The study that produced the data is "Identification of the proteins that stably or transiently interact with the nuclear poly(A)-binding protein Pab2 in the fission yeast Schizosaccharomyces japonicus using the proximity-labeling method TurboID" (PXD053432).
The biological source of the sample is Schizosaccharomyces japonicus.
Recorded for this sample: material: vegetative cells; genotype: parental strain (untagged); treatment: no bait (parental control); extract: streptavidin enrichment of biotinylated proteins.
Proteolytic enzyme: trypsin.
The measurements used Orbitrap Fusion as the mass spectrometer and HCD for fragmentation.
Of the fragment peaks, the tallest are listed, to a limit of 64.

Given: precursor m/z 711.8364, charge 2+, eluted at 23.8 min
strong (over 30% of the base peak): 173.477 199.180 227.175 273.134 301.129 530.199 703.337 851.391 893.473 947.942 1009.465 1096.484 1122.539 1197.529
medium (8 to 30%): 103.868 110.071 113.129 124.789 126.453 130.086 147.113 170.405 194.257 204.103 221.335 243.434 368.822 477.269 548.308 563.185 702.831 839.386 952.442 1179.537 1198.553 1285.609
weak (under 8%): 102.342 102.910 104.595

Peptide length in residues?
Number of residues: 13.

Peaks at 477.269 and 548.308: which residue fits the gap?
The distance between the peaks is 71.039, which fits the residue mass of alanine (A), 71.037.

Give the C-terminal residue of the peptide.
K, that is, lysine.

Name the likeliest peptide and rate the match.
HYNDPTFASSGVK
Estimated probability: 0.99

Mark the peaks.
- 110.071: immonium H
- 130.086: y1-NH3
- 147.113: y1
- 273.134: a2
- 301.129: b2
- 477.269: y5
- 530.199: b4
- 548.308: y6
- 702.831: precursor-H2O²⁺
- 893.473: y9
- 1122.539: y11
- 1285.609: y12

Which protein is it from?
Plasma membrane ATPase (SJAG_01129, B6JZT9), residues 233 to 245.

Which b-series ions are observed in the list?
b2 and b4.